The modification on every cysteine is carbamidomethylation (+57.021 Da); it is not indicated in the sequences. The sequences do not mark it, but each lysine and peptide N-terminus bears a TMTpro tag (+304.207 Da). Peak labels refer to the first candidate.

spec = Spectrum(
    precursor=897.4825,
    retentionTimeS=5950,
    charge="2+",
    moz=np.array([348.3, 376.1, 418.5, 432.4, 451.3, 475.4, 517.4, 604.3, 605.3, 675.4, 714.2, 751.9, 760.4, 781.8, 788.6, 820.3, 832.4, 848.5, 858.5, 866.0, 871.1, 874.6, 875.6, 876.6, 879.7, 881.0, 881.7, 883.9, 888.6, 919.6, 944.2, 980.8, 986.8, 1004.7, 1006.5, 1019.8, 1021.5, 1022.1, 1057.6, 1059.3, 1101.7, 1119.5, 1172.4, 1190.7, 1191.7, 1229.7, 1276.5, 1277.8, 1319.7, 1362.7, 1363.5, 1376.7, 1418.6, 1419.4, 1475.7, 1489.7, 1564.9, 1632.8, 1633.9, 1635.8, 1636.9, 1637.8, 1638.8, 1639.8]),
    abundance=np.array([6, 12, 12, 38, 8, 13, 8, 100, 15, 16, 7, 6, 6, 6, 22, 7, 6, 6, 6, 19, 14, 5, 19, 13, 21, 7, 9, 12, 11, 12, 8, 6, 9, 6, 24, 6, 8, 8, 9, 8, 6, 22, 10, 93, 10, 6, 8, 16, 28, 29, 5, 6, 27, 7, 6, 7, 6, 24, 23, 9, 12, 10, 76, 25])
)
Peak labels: y6 or b3 at 604.3, y12 or b9 at 1190.7, y4 at 432.4, b11 at 1362.7, y13 at 1319.7, y14 at 1418.6, y10 at 1006.5, b5 at 788.6, y11 at 1119.5, b6 at 875.6, b4 at 675.4, b2 at 475.4, b6 13C at 876.6, b1 at 376.1, y9 at 919.6, precursor-H2O++ at 888.6, b8-H2O at 1057.6, y9-H2O++ at 451.3, b6-NH3 at 858.5, b10-H2O at 1229.7, y8 at 832.4, a1 at 348.3, a5 at 760.4, b12 at 1475.7, y11-H2O at 1101.7, b11 13C at 1363.5
What it could be: {"AVEALSSLDGDLSGR": 0.99}
Mods: only the fixed ones | Share of listed intensity explained: 54% | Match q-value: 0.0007 | Protein: Creatine kinase B-type (Ckb, Q04447) | Position in protein: 158-172 | Organism: Mus musculus | Order not fixed by the main ion series: E3-A4, L8-D11, S13-R15

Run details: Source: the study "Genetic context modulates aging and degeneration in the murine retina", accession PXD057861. The analysed material came from Mus musculus. The sample: material: retina; mixed conditions: nine mouse strains at 4, 12 and 18 months, both sexes, plus pooled carrier channel. The proteins were cleaved with trypsin. Fragmentation: CID; instrument: Orbitrap Eclipse. Fragment masses are of low resolution, good to about 0.5 m/z.